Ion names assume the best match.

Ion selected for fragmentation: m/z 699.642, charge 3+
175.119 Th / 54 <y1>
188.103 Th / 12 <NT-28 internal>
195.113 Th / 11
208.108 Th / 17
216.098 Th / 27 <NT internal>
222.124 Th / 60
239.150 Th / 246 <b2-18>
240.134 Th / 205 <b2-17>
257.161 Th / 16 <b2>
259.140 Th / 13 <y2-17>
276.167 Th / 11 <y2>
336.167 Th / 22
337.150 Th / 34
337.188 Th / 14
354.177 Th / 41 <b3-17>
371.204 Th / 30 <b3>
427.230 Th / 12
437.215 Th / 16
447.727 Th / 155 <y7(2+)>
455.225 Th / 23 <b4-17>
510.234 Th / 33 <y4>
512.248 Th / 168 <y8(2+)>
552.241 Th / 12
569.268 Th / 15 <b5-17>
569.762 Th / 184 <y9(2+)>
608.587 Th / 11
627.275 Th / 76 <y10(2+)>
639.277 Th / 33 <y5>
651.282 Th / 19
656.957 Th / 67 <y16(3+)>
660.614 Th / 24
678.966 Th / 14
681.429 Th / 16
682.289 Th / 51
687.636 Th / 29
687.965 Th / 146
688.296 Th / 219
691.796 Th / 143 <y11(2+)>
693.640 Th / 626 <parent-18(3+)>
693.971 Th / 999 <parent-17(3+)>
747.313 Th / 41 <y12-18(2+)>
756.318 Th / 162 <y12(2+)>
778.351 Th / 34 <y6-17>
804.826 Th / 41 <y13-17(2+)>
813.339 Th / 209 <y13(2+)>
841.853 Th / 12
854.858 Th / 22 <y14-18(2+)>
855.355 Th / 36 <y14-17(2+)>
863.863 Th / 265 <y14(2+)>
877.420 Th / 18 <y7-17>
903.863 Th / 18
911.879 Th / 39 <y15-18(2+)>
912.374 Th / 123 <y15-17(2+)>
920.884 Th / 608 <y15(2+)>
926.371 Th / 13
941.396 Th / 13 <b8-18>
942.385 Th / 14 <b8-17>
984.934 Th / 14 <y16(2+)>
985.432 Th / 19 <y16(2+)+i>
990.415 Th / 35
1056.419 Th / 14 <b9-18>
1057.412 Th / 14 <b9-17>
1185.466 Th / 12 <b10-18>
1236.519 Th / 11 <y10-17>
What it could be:
1. QKNTNEEDDEVREAM[+31.9898]TR (85%)
Modifications: dioxidation on M15 | Molecular formula: C80H133N27O37S | Calculated mass: 2095.9076 Da | Backbone bonds with an ion: 14 of 16 | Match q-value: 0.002 | Observed mass: 2095.904 Da

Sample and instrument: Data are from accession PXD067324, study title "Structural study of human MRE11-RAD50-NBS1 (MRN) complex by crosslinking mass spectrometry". The sample was sourced from Homo sapiens. Crosslinking mass spectrometry of purified recombinant human MRE11-RAD50-NBS1 (MRN) complex bound to DNA in the presence of ATM, to support cryo-EM structural models of DNA end sensing. One crosslinked gel sample was injected twice with two stepped collision energy settings. The sample: material: purified recombinant MRN complex with ATM and DNA; strain: Expi293F (expression host); treatment: BS3 crosslinking with 80 bp dsDNA, ATP and ATM; extract: in-gel trypsin digest. The proteins were cleaved with trypsin. Recorded on Orbitrap Exploris 480. Charge deconvolution was applied to those fragments whose charge was readable.